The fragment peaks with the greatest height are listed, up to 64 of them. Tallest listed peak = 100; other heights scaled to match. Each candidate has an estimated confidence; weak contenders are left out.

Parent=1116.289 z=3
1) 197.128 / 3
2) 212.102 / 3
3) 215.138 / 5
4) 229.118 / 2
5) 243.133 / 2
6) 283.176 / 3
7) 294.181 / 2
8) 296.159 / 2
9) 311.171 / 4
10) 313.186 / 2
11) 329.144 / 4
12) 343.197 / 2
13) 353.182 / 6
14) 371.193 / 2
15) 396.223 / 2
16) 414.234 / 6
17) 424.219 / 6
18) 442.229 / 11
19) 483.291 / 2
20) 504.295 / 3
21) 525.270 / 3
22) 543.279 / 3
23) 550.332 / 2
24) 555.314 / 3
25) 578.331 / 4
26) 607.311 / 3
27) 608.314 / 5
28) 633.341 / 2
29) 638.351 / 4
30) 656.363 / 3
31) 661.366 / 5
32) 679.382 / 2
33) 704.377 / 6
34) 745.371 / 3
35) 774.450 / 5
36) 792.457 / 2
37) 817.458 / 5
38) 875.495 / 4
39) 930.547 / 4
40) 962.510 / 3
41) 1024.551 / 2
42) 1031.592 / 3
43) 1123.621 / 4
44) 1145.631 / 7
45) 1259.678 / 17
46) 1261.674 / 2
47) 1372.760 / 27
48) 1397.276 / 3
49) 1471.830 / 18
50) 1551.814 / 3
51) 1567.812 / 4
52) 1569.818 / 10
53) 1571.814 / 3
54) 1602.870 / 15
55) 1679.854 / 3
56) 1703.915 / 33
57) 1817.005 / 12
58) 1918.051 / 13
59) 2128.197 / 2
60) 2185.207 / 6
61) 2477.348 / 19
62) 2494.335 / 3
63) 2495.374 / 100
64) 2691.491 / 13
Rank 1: EIAGAITPVPGGVGPLTITMVLNNTLLAEK(+70.04)MR, probable
Modified residues: butyrylation on K30
Chemical formula: C149H256N38O44S2
Cleavages seen: 22 of 31
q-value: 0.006
Protein's organism: Staphylococcus aureus
Residues the ladder does not order: E1-I2, A3-G4, P8-V9, P10-V13, P15-L16, K30-R32
Interpreted peaks: 197.13 is internal PV, 212.10 is internal PGG, 215.14 is a2, 243.13 is b2, 294.18 is internal PVP, 296.16 is b3-H2O, 311.17 is internal VPGG, 313.19 is internal IAGA, 343.20 is a4, 353.18 is b4-H2O, 371.19 is b4, 414.23 is a5, 424.22 is b5-H2O, 442.23 is b5, 504.30 is y3, 555.31 is b6, 633.34 is y4, 638.35 is b7-H2O, 656.36 is b7, 704.38 is y5, 817.46 is y6, 930.55 is y7, 1031.59 is y8, 1145.63 is y9, 1259.68 is y10, 1372.76 is y11, 1471.83 is y12, 1602.87 is y13, 1703.92 is y14, 1817.01 is y15, 1918.05 is y16, 2128.20 is y18, 2185.21 is y19, 2477.35 is y23-H2O, 2495.37 is y23, 2691.49 is y25

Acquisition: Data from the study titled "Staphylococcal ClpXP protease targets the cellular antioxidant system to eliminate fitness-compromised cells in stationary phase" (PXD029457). The sample derives from Staphylococcus aureus. Digested with trypsin. These spectra were measured on Orbitrap Fusion Lumos.